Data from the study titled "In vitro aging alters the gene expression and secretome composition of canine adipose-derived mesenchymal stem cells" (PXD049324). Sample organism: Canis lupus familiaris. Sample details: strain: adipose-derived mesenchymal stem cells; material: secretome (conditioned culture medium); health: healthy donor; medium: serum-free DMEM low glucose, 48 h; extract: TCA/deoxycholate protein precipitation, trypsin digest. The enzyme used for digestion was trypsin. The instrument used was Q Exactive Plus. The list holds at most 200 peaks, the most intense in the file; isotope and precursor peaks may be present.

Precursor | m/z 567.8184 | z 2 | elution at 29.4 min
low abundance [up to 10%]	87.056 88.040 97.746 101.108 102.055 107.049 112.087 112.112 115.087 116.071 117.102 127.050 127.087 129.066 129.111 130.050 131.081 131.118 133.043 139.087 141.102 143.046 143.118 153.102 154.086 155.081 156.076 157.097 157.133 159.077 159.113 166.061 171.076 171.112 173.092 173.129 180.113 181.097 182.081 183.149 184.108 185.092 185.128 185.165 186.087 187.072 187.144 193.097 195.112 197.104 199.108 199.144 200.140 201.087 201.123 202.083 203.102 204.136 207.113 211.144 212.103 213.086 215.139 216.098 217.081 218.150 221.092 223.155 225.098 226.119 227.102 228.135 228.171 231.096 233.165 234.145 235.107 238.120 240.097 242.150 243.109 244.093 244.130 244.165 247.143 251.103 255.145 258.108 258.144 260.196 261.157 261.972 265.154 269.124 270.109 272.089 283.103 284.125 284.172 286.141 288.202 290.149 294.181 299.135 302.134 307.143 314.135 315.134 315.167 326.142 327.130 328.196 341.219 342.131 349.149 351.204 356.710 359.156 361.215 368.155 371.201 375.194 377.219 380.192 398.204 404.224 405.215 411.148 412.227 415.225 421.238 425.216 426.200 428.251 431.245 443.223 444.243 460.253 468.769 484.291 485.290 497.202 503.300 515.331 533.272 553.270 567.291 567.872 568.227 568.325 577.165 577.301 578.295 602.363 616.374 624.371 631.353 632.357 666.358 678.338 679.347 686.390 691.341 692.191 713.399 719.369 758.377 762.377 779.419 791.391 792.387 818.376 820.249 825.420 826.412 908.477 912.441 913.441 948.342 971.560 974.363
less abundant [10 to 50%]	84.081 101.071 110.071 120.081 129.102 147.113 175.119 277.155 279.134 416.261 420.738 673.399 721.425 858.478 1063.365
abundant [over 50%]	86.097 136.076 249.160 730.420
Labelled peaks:
175.119	y1
288.202	y2
416.261	y3
515.331	y4
616.374	y5
673.399	y6
730.420	y7
858.478	y8
971.560	y9
277.155	b2
405.215	b3
719.369	b7
328.196	y6-H2O(2+)
713.399	y7-NH3
356.710	y7-H2O(2+)
420.738	y8-H2O(2+)
249.160	a2
377.219	a3
131.081	internal GT-CO
159.077	internal GT
173.129	internal TV-CO
186.087	internal QG
200.140	internal VQ-CO
201.123	internal TV
216.098	internal GGT
228.135	internal VQ
242.150	internal LQ
243.109	internal QGG
258.144	internal GTV
315.167	internal GGTV
341.219	internal VQL
86.097	immonium L/I
101.071	immonium Q
112.087	immonium R-NH3
136.076	immonium Y
421.238	y8-H2O(2+) iso1
Candidates, best first:
#1 YLQGGTVQLR (very strong, 99%)
Modified residues: none
Elemental formula: C50H83N15O15
Theoretical neutral mass: 1133.6193 Da
Mass error: +2.6 ppm
Intensity explained: 52%
Backbone bonds with an ion: 9 of 9
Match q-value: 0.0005
Source protein: Vasorin (VASN, A0A8C0RCN8)
Position in protein: 482-491
Precursor neutral mass: 1133.622 Da